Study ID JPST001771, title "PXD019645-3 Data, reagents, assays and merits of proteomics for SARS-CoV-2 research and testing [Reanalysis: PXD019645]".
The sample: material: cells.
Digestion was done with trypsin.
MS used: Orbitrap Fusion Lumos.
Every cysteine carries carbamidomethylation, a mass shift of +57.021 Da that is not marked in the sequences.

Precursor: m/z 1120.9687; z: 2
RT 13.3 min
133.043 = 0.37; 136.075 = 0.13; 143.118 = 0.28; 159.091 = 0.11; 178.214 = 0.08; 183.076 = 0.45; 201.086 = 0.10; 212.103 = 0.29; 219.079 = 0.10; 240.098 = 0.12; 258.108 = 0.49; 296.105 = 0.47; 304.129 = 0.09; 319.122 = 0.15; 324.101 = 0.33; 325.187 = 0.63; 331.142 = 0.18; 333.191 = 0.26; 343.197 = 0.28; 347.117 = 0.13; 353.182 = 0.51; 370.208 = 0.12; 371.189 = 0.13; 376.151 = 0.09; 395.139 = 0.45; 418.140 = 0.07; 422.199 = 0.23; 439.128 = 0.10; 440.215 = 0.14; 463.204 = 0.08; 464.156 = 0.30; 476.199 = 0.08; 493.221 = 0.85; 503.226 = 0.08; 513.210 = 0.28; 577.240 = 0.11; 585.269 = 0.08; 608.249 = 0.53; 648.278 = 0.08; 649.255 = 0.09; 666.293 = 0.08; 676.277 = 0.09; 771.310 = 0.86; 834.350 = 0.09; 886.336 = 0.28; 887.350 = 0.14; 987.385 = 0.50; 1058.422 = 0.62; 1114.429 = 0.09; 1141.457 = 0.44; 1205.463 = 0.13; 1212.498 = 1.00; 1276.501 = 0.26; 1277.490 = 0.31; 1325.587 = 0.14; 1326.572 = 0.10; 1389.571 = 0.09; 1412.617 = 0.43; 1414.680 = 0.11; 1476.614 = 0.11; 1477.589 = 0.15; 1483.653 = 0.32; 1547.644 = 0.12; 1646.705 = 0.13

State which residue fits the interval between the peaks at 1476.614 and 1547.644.
Difference 71.030, in line with alanine (A) (residue mass 71.037).

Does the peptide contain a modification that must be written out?
Yes, as follows: oxidation on M11.

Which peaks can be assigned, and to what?
333.191: y2; 493.221: y3; 608.249: y4; 771.310: y5; 886.336: y6; 987.385: y7; 1058.422: y8; 1205.463: y9; 1276.501: y10; 1389.571: y11; 1476.614: y12; 1547.644: y13; 201.086: b2; 258.108: b3; 371.189: b4; 476.199: y3-NH3; 1141.457: y9-CH4SO; 1212.498: y10-CH4SO; 1325.587: y11-CH4SO; 1412.617: y12-CH4SO; 1483.653: y13-CH4SO; 1646.705: y14-CH4SO; 183.076: b2-H2O; 240.098: b3-H2O; 353.182: b4-H2O; 513.210: b5-H2O; 676.277: b6-H2O; 834.350: b8-H2O; 343.197: a4; 219.079: AM[Oxidation] internal; 296.105: CY-CO internal; 319.122: CW-CO internal; 324.101: CY internal; 331.142: GIC internal; 347.117: CW internal; 395.139: CYA internal; 439.128: YDC internal; 133.043: immonium C(cam); 136.075: immonium Y; 159.091: immonium W

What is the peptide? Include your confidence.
{"EAGICYASIAM[Oxidation]ATDYDCWK": "99%"}